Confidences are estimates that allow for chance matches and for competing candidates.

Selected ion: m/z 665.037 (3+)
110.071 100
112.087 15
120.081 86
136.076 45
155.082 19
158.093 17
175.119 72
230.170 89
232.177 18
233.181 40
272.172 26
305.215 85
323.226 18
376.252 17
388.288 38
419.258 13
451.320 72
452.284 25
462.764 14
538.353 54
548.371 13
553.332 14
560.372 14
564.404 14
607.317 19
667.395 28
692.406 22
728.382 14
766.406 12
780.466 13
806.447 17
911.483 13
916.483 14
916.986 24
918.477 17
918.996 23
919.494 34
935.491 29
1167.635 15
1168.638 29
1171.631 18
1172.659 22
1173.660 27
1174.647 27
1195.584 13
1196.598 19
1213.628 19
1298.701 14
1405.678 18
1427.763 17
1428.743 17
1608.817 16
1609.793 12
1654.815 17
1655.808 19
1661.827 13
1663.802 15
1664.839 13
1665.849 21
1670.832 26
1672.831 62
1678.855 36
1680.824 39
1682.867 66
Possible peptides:
1. (+304.21)-FTRNEFNLESK(+304.21) (confident)
Chemical formula: C77[13C]14H143N19[15N]4O26; Share of listed intensity explained: 29%; Bond coverage: 6 of 10; Residues whose order the peaks leave open: R3-N7
Explained peaks:
- 112.087: imm(R-NH3)
- 120.081: imm(F)
- 305.215: whole tag
- 451.320: y1
- 452.284: b1
- 538.353: y2
- 553.332: b2
- 607.317: b7^2+
- 667.395: y3
- 692.406: b3-NH3
- 728.382: b9^2+
- 806.447: b4-NH3
- 935.491: b5-NH3
- 1196.598: b7-NH3
- 1213.628: b7

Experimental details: Species: Homo sapiens. Sample details: strain: LNCaP; material: nuclear lysate. Digestion: trypsin. The instrument was Orbitrap Exploris 480, and the fragmentation method was HCD.